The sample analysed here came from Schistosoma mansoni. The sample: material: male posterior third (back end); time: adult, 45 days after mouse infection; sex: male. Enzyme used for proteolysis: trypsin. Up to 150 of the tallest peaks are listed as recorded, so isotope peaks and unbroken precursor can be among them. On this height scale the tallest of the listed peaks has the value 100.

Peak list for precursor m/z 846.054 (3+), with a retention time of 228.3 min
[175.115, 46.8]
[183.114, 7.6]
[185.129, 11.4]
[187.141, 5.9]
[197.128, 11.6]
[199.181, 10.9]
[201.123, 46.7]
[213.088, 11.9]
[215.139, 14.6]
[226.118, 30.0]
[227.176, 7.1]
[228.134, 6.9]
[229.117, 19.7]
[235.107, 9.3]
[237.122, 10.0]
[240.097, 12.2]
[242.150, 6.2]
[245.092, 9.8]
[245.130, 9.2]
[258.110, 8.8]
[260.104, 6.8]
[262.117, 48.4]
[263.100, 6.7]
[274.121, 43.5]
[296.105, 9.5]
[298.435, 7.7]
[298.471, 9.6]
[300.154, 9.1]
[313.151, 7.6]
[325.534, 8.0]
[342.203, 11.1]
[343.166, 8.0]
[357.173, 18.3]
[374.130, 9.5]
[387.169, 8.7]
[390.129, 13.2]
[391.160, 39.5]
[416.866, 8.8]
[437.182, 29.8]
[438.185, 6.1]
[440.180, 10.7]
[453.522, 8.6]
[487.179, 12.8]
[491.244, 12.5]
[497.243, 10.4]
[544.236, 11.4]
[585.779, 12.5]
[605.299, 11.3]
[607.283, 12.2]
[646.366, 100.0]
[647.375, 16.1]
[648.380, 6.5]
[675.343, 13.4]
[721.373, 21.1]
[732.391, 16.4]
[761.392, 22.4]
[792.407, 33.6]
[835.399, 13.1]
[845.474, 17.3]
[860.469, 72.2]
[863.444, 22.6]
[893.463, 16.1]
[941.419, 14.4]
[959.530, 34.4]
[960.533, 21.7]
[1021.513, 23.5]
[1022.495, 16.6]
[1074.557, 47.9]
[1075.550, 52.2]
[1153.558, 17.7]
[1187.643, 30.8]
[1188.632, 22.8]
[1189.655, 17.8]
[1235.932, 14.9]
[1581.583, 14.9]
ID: LC(+57.02)YVALDFEQEM(+15.99)GTAASSSALEK
Estimated probability: 90%
Elemental formula: C108H170N26O40S2
Theoretical neutral mass: 2535.1509 Da
Share of listed intensity explained: 15%
Order taken from the database: L1-C2, V4-A5, L6-D7, F8-M12, G13-T14, S17-K23
Assignments:
ion	m/z
b2	274.12
b3	437.18
b3 isotope	438.19
b5	607.28
y7	721.37
y8	792.41
b7	835.40
y9	863.44
y11	1021.51